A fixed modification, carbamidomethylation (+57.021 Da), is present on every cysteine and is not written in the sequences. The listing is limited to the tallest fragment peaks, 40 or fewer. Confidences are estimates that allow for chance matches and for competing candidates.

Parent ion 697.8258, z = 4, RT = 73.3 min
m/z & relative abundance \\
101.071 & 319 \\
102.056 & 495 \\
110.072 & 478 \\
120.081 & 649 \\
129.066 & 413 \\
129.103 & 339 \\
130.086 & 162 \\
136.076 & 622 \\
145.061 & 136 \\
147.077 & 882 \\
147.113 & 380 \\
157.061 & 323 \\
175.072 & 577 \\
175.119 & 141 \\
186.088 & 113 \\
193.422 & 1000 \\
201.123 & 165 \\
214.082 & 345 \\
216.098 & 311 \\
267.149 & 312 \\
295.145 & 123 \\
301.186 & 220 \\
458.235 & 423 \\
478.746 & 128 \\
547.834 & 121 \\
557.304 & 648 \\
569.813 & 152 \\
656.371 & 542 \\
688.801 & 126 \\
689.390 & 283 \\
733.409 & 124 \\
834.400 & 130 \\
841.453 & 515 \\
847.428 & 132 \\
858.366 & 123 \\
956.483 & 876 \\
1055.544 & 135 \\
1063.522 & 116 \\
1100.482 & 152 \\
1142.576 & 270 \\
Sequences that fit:
1) SSGGGGSSSNFHINVEESVDGQVVSSHK (good, 90%)
Modifications: none; Chemical formula: C114H178N36O46; Share of listed intensity explained: 68%; Taxon: Homo sapiens; Observed mass: 2787.274 Da
Marked peaks:
101.071: immonium Q
102.056: immonium E
110.072: immonium H
120.081: immonium F
129.103: y1-H2O
130.086: y1-NH3
145.061: int. SG
147.077: a2
147.113: y1
157.061: b2-H2O
175.072: b2
186.088: int. GQ
214.082: b3-H2O
267.149: y2-NH3
458.235: y4
478.746: y9++
557.304: y5
656.371: y6
841.453: y8
858.366: b18-H2O++
956.483: y9
1055.544: y10
1142.576: y11

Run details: Derived from Homo sapiens. Sample details: material: saliva; clinical group: healthy; fraction: 4. Spectra were acquired by HCD fragmentation.